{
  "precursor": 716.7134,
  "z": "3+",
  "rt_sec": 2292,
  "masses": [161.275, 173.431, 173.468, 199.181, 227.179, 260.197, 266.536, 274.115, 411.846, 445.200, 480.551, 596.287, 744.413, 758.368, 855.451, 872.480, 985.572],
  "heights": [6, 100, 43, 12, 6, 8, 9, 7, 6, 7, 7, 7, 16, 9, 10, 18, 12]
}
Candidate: ILEESWLEYLQEQNILK
Probability correct: 0.90
Other possibilities: none
Monoisotopic mass: 2147.1150 Da | Error: +1.6 ppm | Matched intensity: 32% | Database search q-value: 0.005 | Species: Fusobacterium nucleatum | Measured neutral mass: 2147.118 Da | Stretches of unproven order: E3-W6, L7-Y9, E12-I15, L16-K17
Fragment annotation: a2 199.18; b2 227.18; y2 260.20; y6 744.41; b6 758.37; y7-NH3 855.45; y7 872.48; y8 985.57

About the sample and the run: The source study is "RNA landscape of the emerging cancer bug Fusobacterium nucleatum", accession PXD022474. Taxon: Fusobacterium nucleatum subsp. nucleatum ATCC 23726. Experimental condition: strain: ATCC 23726. Protease: trypsin. Fragmentation: HCD; instrument: Orbitrap Fusion.